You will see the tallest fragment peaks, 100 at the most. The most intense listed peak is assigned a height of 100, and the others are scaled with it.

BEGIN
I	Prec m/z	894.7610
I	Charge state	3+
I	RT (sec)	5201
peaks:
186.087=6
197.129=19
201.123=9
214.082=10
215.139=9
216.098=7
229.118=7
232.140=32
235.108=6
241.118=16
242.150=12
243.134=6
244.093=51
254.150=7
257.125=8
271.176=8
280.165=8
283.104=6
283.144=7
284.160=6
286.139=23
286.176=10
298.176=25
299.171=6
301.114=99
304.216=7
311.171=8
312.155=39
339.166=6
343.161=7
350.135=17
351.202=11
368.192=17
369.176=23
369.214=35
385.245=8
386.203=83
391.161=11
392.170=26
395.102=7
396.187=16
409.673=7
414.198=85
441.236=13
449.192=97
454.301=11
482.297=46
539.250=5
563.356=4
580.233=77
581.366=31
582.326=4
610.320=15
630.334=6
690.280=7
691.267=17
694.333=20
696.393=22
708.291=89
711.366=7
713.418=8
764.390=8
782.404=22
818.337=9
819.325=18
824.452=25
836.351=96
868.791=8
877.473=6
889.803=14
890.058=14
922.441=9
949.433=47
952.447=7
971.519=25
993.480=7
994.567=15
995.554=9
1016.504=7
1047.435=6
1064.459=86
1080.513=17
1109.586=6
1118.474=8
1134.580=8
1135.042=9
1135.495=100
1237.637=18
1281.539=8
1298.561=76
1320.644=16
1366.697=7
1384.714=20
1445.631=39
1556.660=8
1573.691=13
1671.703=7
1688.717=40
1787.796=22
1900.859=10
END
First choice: N(deam)GAGLPVTALVDQFYADLQQMGC(cam)GR, very likely
Elemental formula: C115H180N32O38S2 | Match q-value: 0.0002 | Protein: 3-Hydroxyisobutyrate dehydrogenase (H16_B1657, Q0K0N2) | Taxon: Cupriavidus necator | Stretches of unproven order: N1-A3, P6-V7, G24-R25
Marked peaks:
m/z 186.087: internal GAG
m/z 197.129: internal PV
m/z 201.123: internal VT
m/z 216.098: a3
m/z 229.118: internal DL
m/z 232.140: y2
m/z 235.108: internal YA
m/z 242.150: internal LQ
m/z 244.093: b3
m/z 257.125: internal QQ
m/z 280.165: internal PVT-H2O
m/z 283.104: b4-H2O
m/z 286.176: internal TAL
m/z 298.176: internal PVT
m/z 299.171: internal GAGL
m/z 301.114: b4
m/z 343.161: internal VDQ
m/z 350.135: internal YAD
m/z 369.214: internal PVTA
m/z 385.245: internal VTAL
m/z 386.203: a5
m/z 391.161: internal DQF
m/z 392.170: y3
m/z 396.187: b5-H2O
m/z 414.198: b5
m/z 449.192: y4
m/z 482.297: internal PVTAL
m/z 580.233: y5
m/z 581.366: internal PVTALV
m/z 582.326: a7
m/z 610.320: b7
m/z 691.267: y6-NH3
m/z 708.291: y6
m/z 711.366: b8
m/z 764.390: b9-H2O
m/z 782.404: b9
m/z 819.325: y7-NH3
m/z 836.351: y7
m/z 877.473: b10-H2O
m/z 949.433: y8
m/z 1047.435: y9-NH3
m/z 1064.459: y9
m/z 1109.586: b12
m/z 1118.474: y10-NH3
m/z 1135.042: y20^2+
m/z 1135.495: y10
m/z 1237.637: b13
m/z 1281.539: y11-NH3
m/z 1298.561: y11
m/z 1366.697: b14-H2O
m/z 1384.714: b14
m/z 1445.631: y12
m/z 1556.660: y13-NH3
m/z 1573.691: y13
m/z 1671.703: y14-NH3
m/z 1688.717: y14
m/z 1787.796: y15
m/z 1900.859: y16

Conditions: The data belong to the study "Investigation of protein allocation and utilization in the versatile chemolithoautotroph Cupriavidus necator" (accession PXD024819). Organism(s): Cupriavidus necator H16. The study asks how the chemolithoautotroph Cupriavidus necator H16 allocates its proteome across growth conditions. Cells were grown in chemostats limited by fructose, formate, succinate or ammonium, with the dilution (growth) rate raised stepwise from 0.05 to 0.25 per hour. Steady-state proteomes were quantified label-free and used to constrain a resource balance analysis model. Sample details: strain: H16 (DSM 428); genome: GCA_000009285.2; material: whole cells; setting: chemostat steady state; medium: minimal medium, ammonium limitation (fructose carbon source); dilution rate: 0.25 per hour. The peptides come from proteins digested with trypsin. The peptide ions were fragmented by HCD; the mass spectrometer was Q Exactive HF.